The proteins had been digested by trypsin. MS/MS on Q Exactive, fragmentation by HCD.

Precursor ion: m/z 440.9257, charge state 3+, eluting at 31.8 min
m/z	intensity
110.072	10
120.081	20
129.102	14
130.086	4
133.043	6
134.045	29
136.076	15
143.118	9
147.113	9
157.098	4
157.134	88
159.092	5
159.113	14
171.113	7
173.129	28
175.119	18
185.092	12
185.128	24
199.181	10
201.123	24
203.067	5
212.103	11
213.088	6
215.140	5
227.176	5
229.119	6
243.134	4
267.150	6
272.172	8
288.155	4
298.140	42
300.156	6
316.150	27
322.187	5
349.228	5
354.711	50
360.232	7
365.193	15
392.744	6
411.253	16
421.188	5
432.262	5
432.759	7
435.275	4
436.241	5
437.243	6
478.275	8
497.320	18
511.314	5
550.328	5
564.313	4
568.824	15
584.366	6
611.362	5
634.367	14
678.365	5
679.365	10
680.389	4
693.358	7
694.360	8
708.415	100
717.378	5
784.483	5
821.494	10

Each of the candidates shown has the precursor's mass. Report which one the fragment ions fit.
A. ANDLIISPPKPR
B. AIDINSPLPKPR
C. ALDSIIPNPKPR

C, peptide ALDSIIPNPKPR. b and y ion matches: 3 for A, 7 for B and 12 for C.

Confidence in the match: confident, 99%
Peak labels: 175.119 y1, 272.172 y2, 497.320 y4, 611.362 y5, 708.415 y6, 354.711 y6++, 821.494 y7, 411.253 y7++, 511.314 y9++, 568.824 y10++, 185.128 b2, 300.156 b3, 157.134 a2, 173.129 SI-CO internal, 199.181 II-CO internal, 201.123 SI internal, 203.067 DS internal, 212.103 PN internal, 227.176 II internal, 229.119 LD internal, 298.140 LDS-H2O internal, 316.150 LDS internal